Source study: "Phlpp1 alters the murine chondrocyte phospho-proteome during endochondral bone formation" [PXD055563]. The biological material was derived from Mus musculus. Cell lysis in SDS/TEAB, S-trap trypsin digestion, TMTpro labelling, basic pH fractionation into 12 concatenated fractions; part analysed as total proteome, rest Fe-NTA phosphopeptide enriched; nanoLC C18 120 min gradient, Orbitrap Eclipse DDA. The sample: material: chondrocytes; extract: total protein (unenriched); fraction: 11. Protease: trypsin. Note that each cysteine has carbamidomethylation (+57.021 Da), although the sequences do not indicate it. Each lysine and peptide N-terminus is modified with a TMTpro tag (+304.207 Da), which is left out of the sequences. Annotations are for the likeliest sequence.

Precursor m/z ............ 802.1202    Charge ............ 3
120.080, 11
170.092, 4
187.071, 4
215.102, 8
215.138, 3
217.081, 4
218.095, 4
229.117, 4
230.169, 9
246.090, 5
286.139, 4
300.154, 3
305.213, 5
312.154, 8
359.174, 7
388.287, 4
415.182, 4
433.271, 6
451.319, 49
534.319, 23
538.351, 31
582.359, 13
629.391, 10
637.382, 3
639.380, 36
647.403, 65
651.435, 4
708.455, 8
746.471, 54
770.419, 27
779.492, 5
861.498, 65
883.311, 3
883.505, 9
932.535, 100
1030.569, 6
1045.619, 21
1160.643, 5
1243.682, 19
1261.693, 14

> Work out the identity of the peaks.
451.32: y1
582.36: y2
639.38: y3
770.42: y4
883.51: y5
1030.57: y6
433.27: b2
534.32: b3
647.40: b4
746.47: b5
861.50: b6
932.54: b7
1045.62: b8
1160.64: b9
1261.69: b10
629.39: b4-18
1243.68: b10-18
187.07: DA internal
215.10: VD internal
215.14: TI internal
217.08: DT internal
229.12: LD internal
286.14: VDA internal
300.15: DAL internal
415.18: DALD internal
120.08: imm. F
305.21: intact tag

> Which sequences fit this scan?
GATIVDALDTLFIMGMK 0.99

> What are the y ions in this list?
y1, y2, y3, y4, y5 and y6.

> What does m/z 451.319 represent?
m/z 451.319 = y1; the last residue (K), charge 1+.